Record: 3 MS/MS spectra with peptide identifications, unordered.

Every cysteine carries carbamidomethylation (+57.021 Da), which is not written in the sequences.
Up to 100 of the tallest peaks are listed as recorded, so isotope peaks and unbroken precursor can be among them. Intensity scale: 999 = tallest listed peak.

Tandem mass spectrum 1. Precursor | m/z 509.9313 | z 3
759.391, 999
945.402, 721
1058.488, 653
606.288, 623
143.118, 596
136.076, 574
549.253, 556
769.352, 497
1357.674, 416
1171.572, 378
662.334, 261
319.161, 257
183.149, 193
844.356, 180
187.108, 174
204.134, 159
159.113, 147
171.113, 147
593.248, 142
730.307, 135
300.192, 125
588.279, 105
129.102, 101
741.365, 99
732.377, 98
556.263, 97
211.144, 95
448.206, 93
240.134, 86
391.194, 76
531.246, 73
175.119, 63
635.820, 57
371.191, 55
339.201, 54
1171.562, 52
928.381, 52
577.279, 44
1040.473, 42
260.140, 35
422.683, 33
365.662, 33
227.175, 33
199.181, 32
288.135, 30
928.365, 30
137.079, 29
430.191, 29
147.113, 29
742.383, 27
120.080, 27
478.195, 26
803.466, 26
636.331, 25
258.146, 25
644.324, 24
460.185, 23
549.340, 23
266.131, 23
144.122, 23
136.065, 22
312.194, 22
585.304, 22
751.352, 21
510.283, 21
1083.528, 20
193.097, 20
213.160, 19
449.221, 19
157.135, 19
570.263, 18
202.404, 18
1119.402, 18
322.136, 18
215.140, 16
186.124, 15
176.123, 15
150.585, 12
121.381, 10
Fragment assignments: [(175.119, "y1"), (391.194, "y3"), (593.248, "y5"), (730.307, "y6"), (365.662, "y6++"), (844.356, "y7"), (422.683, "y7++"), (945.402, "y8"), (1058.488, "y9"), (1171.572, "y10"), (635.820, "y11++"), (1357.674, "y12"), (171.113, "b2"), (258.146, "b3"), (928.381, "y8-NH3"), (1040.473, "y9-H2O"), (577.279, "y10-H2O++"), (240.134, "b3-H2O"), (339.201, "b4-H2O"), (143.118, "a2"), (300.192, "int ISV"), (144.122, "a2 isotope"), (176.123, "y1 isotope")]
First choice: GISVILTNHSDSER [0.99]
Bonds covered: 10 of 13
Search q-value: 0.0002
Order not shown by the fragments: G1-I2, S10-D11, S12-E13

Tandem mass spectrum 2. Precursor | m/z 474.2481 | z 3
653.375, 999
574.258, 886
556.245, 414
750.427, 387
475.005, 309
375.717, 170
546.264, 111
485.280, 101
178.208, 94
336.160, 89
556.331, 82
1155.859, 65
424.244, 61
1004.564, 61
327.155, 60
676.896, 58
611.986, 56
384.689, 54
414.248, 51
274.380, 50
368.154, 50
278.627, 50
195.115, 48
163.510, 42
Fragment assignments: [(414.248, "y4"), (485.280, "y5"), (653.375, "y7"), (750.427, "y8"), (375.717, "y8++"), (424.244, "y9++"), (574.258, "b6"), (336.160, "b7++"), (384.689, "b8++"), (556.245, "b6-H2O"), (278.627, "b6-H2O++"), (327.155, "b7-H2O++"), (546.264, "a6"), (195.115, "int PP")]
First choice: ARGDSSPPPAAAAPR [0.90]
Bonds covered: 5 of 14
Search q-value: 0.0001
Order not shown by the fragments: A1-S6, P9-A10, A12-R15

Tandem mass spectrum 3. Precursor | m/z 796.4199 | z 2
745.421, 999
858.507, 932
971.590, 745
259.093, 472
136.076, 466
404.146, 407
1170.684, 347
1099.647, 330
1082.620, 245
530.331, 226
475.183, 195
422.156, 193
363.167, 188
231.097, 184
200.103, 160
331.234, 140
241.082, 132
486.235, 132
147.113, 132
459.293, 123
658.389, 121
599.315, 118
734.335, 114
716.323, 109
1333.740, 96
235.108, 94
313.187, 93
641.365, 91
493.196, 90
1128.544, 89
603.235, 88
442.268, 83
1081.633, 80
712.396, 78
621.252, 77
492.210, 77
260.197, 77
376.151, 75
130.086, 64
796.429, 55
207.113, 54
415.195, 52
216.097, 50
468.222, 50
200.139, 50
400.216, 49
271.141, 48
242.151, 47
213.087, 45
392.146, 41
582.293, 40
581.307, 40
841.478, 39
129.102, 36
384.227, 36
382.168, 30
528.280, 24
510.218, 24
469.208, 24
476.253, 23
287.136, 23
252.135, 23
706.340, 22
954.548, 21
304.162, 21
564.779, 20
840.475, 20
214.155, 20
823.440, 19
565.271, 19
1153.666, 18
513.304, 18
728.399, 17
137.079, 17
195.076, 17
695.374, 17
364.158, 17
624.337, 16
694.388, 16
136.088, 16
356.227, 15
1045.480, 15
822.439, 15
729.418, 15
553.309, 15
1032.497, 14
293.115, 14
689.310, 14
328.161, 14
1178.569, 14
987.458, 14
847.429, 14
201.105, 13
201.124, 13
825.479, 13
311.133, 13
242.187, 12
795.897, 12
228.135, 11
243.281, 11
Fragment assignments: [(147.113, "y1"), (260.197, "y2"), (331.234, "y3"), (459.293, "y4"), (530.331, "y5"), (658.389, "y6"), (745.421, "y7"), (858.507, "y8"), (971.590, "y9"), (1099.647, "y10"), (1170.684, "y11"), (1333.740, "y12"), (259.093, "b2"), (422.156, "b3"), (493.196, "b4"), (621.252, "b5"), (734.335, "b6"), (129.102, "y1-H2O"), (130.086, "y1-NH3"), (242.187, "y2-H2O"), (442.268, "y4-NH3"), (513.304, "y5-NH3"), (641.365, "y6-NH3"), (728.399, "y7-NH3"), (841.478, "y8-NH3"), (1081.633, "y10-H2O"), (1082.620, "y10-NH3"), (1153.666, "y11-NH3"), (241.082, "b2-H2O"), (404.146, "b3-H2O"), (475.183, "b4-H2O"), (603.235, "b5-H2O"), (716.323, "b6-H2O"), (1045.480, "b9-NH3"), (231.097, "a2"), (706.340, "a6"), (200.103, "int AQ"), (201.124, "int IS"), (207.113, "int YA-CO"), (214.155, "int QL-CO"), (216.097, "int SQ"), (235.108, "int YA"), (242.151, "int QL"), (271.141, "int AQA"), (287.136, "int SQA"), (293.115, "int EY"), (313.187, "int AQL"), (328.161, "int QAQ"), (363.167, "int YAQ"), (384.227, "int AQAI"), (400.216, "int ISQA"), (415.195, "int SQAQ"), (476.253, "int YAQL"), (492.210, "int EYAQ"), (136.076, "imm Y"), (137.079, "imm Y isotope"), (201.105, "int AQ isotope")]
First choice: EEYAQLISQAQAIK [0.99]
Bonds covered: 12 of 13
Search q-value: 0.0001
Order not shown by the fragments: none

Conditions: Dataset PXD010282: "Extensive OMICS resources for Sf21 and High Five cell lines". The study's record names Spodoptera frugiperda and Trichoplusia ni. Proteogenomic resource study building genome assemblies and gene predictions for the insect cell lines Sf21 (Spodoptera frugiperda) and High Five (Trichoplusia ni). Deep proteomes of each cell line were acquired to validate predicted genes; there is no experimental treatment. enzyme=trypsin. Fragment peaks have been charge-reduced to 1+ wherever their charge could be determined.